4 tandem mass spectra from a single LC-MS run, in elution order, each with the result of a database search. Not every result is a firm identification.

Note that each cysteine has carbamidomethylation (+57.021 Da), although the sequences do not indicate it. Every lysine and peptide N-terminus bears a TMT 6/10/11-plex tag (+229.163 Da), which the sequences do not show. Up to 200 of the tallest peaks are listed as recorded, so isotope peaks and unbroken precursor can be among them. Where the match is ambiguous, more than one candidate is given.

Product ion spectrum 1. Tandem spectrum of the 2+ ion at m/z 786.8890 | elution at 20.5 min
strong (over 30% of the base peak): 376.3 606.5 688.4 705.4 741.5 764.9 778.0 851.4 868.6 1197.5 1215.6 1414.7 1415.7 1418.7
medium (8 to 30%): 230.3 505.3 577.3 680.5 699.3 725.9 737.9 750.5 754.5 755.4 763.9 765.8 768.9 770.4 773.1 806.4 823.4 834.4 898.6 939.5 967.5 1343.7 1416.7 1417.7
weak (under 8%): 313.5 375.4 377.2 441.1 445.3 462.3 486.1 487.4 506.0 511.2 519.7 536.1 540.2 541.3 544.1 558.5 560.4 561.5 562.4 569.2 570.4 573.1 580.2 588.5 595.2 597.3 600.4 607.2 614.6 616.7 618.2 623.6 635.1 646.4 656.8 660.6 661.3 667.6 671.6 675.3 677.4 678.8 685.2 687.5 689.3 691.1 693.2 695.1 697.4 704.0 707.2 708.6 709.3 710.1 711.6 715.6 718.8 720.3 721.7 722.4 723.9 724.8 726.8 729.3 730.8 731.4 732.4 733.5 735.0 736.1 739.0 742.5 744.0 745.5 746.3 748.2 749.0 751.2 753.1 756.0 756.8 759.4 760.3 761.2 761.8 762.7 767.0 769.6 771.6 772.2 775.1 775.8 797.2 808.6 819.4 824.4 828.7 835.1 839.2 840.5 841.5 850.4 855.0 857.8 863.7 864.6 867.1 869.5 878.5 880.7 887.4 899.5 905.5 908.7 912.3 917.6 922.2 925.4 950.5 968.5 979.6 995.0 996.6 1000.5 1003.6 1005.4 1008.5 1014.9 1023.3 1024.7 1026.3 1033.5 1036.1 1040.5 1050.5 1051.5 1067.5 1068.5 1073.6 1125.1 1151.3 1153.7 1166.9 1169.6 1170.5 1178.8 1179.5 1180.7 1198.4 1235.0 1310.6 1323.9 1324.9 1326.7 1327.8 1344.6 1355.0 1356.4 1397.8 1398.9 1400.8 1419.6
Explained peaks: none
Matches: none found

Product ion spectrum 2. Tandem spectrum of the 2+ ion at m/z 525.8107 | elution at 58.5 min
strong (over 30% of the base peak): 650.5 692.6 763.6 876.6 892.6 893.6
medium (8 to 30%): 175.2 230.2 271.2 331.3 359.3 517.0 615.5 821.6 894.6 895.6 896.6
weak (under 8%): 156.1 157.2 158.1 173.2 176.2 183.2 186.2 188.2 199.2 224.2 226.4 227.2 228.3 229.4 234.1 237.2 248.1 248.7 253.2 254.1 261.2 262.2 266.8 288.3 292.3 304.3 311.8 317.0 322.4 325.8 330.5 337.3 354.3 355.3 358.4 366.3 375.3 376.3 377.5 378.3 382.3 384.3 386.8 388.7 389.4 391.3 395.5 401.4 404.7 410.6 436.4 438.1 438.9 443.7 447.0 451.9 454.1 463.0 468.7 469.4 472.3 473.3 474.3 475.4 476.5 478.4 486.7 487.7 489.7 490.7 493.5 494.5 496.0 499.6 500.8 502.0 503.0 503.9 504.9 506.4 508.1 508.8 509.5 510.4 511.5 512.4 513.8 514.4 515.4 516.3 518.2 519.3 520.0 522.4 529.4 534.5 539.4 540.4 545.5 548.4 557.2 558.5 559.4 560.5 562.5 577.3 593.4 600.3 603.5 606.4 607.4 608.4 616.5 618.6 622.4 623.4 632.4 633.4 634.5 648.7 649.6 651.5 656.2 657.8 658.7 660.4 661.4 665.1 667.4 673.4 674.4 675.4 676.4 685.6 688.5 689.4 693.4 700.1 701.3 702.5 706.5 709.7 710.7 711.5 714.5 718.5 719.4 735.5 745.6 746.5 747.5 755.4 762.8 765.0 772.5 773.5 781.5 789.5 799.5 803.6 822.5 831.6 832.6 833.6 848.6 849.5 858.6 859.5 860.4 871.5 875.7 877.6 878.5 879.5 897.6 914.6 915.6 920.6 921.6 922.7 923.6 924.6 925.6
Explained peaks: none
Matches: unidentified

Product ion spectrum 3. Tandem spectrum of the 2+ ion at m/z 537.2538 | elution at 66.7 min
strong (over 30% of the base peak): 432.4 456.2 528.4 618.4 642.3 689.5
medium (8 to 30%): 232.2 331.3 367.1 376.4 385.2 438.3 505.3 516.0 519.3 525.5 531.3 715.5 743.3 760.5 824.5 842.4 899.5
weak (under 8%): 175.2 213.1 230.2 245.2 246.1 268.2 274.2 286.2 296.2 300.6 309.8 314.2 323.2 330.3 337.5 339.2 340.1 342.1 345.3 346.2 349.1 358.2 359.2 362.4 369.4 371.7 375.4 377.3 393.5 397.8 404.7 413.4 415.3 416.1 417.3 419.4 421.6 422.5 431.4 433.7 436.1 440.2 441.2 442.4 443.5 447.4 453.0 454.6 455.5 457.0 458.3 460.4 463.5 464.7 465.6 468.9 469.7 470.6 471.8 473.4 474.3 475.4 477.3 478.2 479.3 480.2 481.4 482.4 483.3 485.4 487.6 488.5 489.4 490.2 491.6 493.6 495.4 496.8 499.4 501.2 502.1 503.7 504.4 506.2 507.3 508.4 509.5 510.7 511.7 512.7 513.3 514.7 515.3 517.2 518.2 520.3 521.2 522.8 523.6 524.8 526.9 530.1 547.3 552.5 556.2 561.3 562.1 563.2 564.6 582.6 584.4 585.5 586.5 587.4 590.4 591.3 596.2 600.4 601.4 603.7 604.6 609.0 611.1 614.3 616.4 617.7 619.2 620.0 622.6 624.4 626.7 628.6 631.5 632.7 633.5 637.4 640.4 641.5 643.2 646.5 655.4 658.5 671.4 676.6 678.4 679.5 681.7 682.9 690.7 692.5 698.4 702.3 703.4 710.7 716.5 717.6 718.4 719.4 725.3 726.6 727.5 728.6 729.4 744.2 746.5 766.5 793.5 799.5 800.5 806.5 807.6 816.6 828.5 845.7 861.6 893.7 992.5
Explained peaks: none
Matches: no peptide assigned

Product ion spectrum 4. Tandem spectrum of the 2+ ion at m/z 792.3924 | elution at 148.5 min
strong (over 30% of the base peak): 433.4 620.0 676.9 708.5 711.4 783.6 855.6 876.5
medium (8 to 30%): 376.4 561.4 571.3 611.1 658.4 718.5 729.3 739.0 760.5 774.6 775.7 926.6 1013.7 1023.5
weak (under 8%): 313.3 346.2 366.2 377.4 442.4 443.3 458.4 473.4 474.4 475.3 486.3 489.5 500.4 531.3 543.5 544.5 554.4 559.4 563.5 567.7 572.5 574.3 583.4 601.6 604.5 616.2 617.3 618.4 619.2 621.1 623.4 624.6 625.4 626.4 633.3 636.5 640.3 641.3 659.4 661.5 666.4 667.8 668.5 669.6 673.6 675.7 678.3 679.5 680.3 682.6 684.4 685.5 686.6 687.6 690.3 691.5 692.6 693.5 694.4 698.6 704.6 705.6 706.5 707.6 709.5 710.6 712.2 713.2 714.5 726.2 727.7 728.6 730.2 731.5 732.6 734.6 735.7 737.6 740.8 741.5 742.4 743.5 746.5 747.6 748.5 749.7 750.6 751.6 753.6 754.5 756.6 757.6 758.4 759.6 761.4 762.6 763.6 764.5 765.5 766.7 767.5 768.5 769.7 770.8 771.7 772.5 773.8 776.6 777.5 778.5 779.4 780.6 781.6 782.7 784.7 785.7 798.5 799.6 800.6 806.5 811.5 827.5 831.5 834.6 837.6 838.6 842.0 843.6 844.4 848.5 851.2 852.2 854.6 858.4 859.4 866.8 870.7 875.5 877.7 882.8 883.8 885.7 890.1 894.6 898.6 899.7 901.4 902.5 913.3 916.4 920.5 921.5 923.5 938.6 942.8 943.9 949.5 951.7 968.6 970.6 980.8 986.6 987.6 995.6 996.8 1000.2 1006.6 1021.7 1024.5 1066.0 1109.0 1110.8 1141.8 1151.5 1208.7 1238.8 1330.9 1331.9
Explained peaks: none
Matches: not identified

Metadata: The sample was prepared from Homo sapiens. Digested with trypsin. Measured on Orbitrap Fusion Lumos (CID). Fragments were measured at unit resolution, so match them within 0.5 m/z.